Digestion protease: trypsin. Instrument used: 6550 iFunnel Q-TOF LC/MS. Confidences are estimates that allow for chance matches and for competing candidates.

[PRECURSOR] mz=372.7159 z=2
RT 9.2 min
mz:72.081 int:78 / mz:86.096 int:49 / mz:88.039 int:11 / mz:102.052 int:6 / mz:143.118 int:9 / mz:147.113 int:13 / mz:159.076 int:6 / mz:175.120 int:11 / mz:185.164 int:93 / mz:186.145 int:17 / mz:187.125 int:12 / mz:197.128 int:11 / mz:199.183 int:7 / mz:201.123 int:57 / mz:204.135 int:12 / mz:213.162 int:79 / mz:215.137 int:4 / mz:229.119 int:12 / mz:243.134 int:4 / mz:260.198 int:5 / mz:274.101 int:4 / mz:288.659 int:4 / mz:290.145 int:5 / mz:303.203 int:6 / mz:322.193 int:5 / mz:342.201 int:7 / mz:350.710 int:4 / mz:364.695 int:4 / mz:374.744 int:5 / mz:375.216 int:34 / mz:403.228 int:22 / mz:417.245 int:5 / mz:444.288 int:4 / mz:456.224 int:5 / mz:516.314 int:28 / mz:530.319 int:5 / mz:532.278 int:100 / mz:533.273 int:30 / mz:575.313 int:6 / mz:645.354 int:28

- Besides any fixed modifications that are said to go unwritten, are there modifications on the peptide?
  No, there is none to report.

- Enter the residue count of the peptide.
  Residues: 7.

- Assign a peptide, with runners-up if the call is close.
  DLVNVGK
Probability correct: 99%
Also possible: none

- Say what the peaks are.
  72.081 = immonium V, 86.096 = immonium L/I, 88.039 = a1, 147.113 = y1, 201.123 = a2, 204.135 = y2, 229.119 = b2, 303.203 = y3, 417.245 = y4, 516.314 = y5

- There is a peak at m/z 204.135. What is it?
  m/z 204.135 is identified as y2, representing the last 2 residues (GK), charge 1+.

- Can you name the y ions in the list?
  y1, y2, y3, y4 and y5.